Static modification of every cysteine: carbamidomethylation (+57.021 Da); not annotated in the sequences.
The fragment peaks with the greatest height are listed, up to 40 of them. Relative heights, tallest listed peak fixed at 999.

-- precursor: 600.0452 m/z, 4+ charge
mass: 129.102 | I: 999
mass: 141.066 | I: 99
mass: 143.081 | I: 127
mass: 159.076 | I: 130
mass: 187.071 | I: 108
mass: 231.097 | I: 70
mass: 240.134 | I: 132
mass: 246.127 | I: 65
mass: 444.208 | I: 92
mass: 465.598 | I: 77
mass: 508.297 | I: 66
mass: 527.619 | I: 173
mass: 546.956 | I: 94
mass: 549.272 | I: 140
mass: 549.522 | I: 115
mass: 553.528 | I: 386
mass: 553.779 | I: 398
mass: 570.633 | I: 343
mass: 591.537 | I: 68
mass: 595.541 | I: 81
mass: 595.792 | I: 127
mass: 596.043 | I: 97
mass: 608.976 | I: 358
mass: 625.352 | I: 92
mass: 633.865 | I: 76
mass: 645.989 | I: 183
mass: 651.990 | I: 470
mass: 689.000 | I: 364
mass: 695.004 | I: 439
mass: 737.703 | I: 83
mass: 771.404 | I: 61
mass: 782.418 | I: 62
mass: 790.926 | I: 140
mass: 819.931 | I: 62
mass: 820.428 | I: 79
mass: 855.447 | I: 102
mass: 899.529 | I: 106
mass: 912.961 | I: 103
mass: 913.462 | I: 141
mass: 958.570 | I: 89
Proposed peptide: GEKEEDEGEQPRPFPFPRPR [high]
Elemental formula: C105H157N31O34
Calculated mass: 2396.1509 Da
Precursor error: +0.3 ppm
Matched intensity: 59%
Precursor neutral mass: 2396.152 Da
Termini: one end was not made by the enzyme
Stretches of unproven order: G1-E2, G8-E9, P11-R20
Fragment assignments:
* 651.99 = y16³⁺
* 695.00 = y17³⁺
* 553.78 = y18⁴⁺+i
* 553.53 = y18⁴⁺
* 608.98 = y15³⁺
* 570.63 = y14³⁺
* 527.62 = y13³⁺
* 913.46 = y15²⁺+i
* 790.93 = y13²⁺
* 159.08 = a2
* 595.79 = precursor-NH3⁴⁺
* 187.07 = b2
* 912.96 = y15²⁺
* 855.45 = y14²⁺
* 596.04 = precursor-NH3⁴⁺+i
* 625.35 = y10-NH3²⁺
* 444.21 = b4
* 737.70 = y18³⁺
* 595.54 = precursor-H2O⁴⁺
* 465.60 = y11³⁺
* 633.87 = y10²⁺
* 508.30 = y4-NH3
* 782.42 = y13-NH3²⁺

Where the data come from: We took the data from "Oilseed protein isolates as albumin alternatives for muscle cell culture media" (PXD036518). The sample: organism: Glycine max; material: soybean protein isolate; extract: alkaline extraction, acid precipitation, soluble at pH 7.2, ultrafiltration 3 kDa. The peptides result from digestion with trypsin. Recorded with HCD fragmentation (instrument: Orbitrap Exploris 480).